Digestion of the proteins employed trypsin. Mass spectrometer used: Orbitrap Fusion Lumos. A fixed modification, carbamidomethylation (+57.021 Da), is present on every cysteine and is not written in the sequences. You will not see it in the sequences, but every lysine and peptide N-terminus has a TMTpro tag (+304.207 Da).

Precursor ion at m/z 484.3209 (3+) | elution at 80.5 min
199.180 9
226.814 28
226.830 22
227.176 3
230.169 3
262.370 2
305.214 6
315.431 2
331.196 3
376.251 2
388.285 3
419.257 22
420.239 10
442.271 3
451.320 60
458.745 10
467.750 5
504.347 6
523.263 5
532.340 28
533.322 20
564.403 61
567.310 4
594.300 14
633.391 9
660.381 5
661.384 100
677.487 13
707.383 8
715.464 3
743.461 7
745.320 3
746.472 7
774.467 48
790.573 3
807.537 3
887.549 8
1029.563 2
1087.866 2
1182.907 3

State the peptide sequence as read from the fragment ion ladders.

The precursor ion (m/z 484.3209, charge 3+) has a neutral mass of 1449.941 Da.

The y series goes from the C-terminus, and its starting value is water plus a proton (19.018):
y1 451.320: +432.302 = K(+304.21)
y2 564.403: +113.083 = L/I
y3 677.487: +113.084 = L/I
y4 790.573: +113.086 = L/I
Delta mass, final y ion to intact peptide (MH+): 660.38 = residues not identified by this step

Reading the b ions from the N-terminus, with a proton (1.007) as the start:
b1 419.257: +418.250 = N with the terminal +304.21
b2 532.340: +113.083 = L/I
b3 661.384: +129.044 = E
b4 774.467: +113.083 = L/I
b5 887.549: +113.082 = L/I
MH+ - H2O - last b ion: 545.39 = a gap (could be K(+304.21) + L/I, in either order)

The peptide in the match is NLEIILK, at 1449.942 Da by calculation. The steps do not tell L from I, so the letters chosen there are not shown by the ladders.

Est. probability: 98%
Interpreted peaks: 661.384 = b3+, 564.403 = y2+, 451.320 = y1+, 774.467 = b4+, 532.340 = b2+, 419.257 = b1+, 677.487 = y3+, 633.391 = a3+, 199.180 = internal II-CO, 887.549 = b5+, 746.472 = a4+, 504.347 = a2+, 305.214 = cleaved tag, 790.573 = y4+, 227.176 = internal II